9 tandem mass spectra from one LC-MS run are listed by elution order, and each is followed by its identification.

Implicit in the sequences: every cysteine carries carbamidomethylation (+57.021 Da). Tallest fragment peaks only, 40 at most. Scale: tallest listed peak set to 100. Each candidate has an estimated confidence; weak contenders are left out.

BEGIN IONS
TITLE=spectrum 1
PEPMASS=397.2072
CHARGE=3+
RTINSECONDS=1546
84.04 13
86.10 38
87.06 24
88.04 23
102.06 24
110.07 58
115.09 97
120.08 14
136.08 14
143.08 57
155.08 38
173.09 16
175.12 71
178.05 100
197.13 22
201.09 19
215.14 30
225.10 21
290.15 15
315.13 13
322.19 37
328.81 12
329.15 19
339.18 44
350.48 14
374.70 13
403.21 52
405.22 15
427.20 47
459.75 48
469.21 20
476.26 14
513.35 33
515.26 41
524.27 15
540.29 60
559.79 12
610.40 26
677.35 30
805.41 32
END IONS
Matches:
#1 AAELGAHLHDR, 99%
Calculated mass: 1188.6000 Da | Bond coverage: 10 of 10 | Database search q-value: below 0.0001 | Residues whose order the peaks leave open: none
Ions assigned: 84.04 immonium E-H2O; 86.10 immonium L/I; 88.04 immonium D; 102.06 immonium E; 110.07 immonium H; 115.09 a2; 143.08 b2; 173.09 int(AE-CO); 175.12 y1; 201.09 int(AE); 290.15 y2; 322.19 int(AHL); 339.18 y5²⁺; 374.70 y6²⁺; 403.21 y7²⁺; 427.20 y3; 459.75 y8²⁺; 515.26 y9-H2O²⁺; 524.27 y9²⁺; 540.29 y4; 559.79 y10²⁺; 677.35 y5; 805.41 y7

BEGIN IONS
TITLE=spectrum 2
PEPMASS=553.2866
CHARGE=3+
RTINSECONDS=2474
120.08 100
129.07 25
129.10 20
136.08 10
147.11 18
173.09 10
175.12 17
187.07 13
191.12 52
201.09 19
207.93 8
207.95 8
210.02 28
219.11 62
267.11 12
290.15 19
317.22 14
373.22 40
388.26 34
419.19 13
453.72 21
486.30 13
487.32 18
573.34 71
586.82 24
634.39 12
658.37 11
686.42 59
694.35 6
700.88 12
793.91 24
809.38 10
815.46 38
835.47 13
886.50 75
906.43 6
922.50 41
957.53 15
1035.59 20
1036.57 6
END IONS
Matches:
#1 AGEVEHLSSNFVAGIK, 90%
Calculated mass: 1656.8471 Da | Bond coverage: 12 of 15 | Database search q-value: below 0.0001 | Residues whose order the peaks leave open: V4-E5, S9-N10, G14-I15
Ions assigned: 120.08 immonium F; 129.07 b2; 129.10 y1-H2O; 147.11 y1; 317.22 y3; 388.26 y4; 487.32 y5; 586.82 y11²⁺; 634.39 y6; 700.88 y13²⁺; 793.91 y15²⁺; 835.47 y8; 922.50 y9; 1035.59 y10

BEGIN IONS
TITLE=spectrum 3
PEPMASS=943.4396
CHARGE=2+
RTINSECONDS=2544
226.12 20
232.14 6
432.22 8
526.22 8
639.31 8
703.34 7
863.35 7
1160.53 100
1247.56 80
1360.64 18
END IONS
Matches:
#1 ADGGPQLSPVTCGVDAEGR, 90%
Calculated mass: 1884.8636 Da | Bond coverage: 7 of 18 | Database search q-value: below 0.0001 | Residues whose order the peaks leave open: A1-Q6, P9-T11, G13-D15, A16-E17, G18-R19
Ions assigned: 226.12 int(PQ); 232.14 y2; 432.22 y4; 526.22 b6; 639.31 b7; 703.34 y7; 863.35 y8; 1160.53 y11; 1247.56 y12; 1360.64 y13

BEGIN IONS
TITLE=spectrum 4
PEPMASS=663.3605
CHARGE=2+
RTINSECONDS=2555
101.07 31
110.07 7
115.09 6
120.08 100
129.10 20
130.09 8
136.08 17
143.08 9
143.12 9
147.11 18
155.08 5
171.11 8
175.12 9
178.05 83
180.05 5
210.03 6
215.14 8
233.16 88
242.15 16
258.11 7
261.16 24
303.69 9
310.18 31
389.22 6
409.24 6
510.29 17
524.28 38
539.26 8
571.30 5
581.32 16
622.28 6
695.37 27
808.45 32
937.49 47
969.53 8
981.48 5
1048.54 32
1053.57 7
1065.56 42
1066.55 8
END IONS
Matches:
#1 FLQELNATVYK, 99%
Calculated mass: 1324.7027 Da | Bond coverage: 9 of 10 | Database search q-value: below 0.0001 | Residues whose order the peaks leave open: F1-L2
Ions assigned: 101.07 immonium Q; 120.08 immonium F; 129.10 y1-H2O; 130.09 y1-NH3; 136.08 immonium Y; 147.11 y1; 233.16 a2; 242.15 int(LQ); 258.11 int(QE); 261.16 b2; 310.18 y2; 389.22 b3; 409.24 y3; 510.29 y4; 524.28 y9-H2O²⁺; 581.32 y5; 695.37 y6; 808.45 y7; 937.49 y8; 1048.54 y9-NH3; 1065.56 y9

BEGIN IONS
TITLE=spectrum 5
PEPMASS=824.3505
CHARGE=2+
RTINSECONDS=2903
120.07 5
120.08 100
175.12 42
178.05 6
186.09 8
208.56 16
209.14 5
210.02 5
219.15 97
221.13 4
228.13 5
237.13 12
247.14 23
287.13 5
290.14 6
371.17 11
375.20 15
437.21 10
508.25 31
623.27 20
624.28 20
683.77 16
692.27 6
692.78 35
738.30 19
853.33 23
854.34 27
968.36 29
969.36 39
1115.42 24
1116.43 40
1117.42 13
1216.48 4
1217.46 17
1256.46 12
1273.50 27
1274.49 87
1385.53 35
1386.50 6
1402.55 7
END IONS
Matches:
#1 FVQGTFDDDDAFDR, 99%
Calculated mass: 1646.6849 Da | Bond coverage: 12 of 13 | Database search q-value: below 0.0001 | Residues whose order the peaks leave open: F1-V2
Ions assigned: 120.08 immonium F; 175.12 y1; 186.09 int(QG); 219.15 a2; 228.13 int(VQ); 247.14 b2; 287.13 int(QGT); 290.14 y2; 375.20 b3; 437.21 y3; 508.25 y4; 623.27 y5; 692.27 y12-H2O²⁺; 692.78 y12-NH3²⁺; 738.30 y6; 853.33 y7; 968.36 y8; 1115.42 y9; 1216.48 y10; 1256.46 y11-NH3; 1273.50 y11

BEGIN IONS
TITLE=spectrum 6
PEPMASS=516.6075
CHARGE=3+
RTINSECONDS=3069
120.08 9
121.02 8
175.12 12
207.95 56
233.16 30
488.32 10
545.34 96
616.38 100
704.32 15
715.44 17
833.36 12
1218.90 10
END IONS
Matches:
#1 FIEGDAAEVAGSLLR, 90%
Calculated mass: 1546.7991 Da | Bond coverage: 6 of 14 | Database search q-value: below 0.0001 | Residues whose order the peaks leave open: F1-A7, S12-L14
Ions assigned: 120.08 immonium F; 175.12 y1; 233.16 a2; 488.32 y4; 545.34 y5; 616.38 y6; 704.32 b7; 715.44 y7; 833.36 b8

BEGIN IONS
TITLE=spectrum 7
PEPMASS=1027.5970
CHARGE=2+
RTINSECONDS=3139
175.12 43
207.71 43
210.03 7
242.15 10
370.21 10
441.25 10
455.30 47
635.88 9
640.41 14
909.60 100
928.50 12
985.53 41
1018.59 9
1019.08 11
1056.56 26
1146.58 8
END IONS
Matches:
#1 IQQAITEVFDLRPAAIIR, 90%
Calculated mass: 2053.1684 Da | Bond coverage: 7 of 17 | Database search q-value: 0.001 | Residues whose order the peaks leave open: I1-Q2, I5-E7, V8-D10, L11-R12, P13-I17
Ions assigned: 175.12 y1; 242.15 b2; 370.21 b3; 441.25 b4; 455.30 y4-NH3; 635.88 y11²⁺; 640.41 y6; 909.60 y8; 1018.59 precursor-H2O²⁺; 1019.08 precursor-NH3²⁺

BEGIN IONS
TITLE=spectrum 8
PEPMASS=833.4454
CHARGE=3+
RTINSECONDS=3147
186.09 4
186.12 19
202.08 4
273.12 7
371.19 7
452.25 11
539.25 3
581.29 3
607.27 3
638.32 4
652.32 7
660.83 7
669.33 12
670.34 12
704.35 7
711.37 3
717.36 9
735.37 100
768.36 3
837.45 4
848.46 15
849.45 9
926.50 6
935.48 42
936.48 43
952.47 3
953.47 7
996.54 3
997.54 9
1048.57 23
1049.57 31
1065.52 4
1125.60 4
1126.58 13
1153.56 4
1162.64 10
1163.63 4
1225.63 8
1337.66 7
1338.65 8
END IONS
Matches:
#1 GKPSPEQLDLSNALLSLPGEGTFK, 90%
Calculated mass: 2497.3064 Da | Bond coverage: 11 of 23 | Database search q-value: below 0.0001 | Residues whose order the peaks leave open: G1-K2, P3-L8, L10-A13, G21-K24
Ions assigned: 186.09 int(NA); 186.12 b2; 202.08 int(SN); 273.12 int(SNA); 371.19 int(EQL); 452.25 y4; 539.25 int(PSPEQ); 581.29 y5; 638.32 y6; 660.83 b13-NH3²⁺; 669.33 b13²⁺; 717.36 y7-H2O; 735.37 y7; 837.45 b8; 848.46 y8; 935.48 y9; 936.48 y9+i; 952.47 b9; 1048.57 y10; 1337.66 b13; 1338.65 b13+i

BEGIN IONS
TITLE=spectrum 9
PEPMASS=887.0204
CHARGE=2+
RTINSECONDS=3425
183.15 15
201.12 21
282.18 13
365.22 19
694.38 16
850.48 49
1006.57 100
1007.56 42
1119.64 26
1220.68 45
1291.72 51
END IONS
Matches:
#1 SLAPIATIGVGVFTSALR, 90%
Calculated mass: 1772.0196 Da | Bond coverage: 7 of 17 | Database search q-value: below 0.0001 | Residues whose order the peaks leave open: S1-L2, A3-I5, G9-V10, G11-V12, F13-R18
Ions assigned: 201.12 b2; 282.18 int(LAP); 694.38 y6; 850.48 y8; 1006.57 y10; 1119.64 y11; 1220.68 y12; 1291.72 y13

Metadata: The analysed material came from Amycolatopsis mediterranei S699. Proteome profiling compares wild type Amycolatopsis mediterranei S699 with the mutant DCO#34, which produces 24-desmethylrifamycin B, at 42 h and 96 h of growth to study how rifamycin and its analog are made. A strain that does not produce the analog serves as negative control. Sample conditions: material: cells. For digestion, trypsin was used. The mass spectrometer was Q Exactive.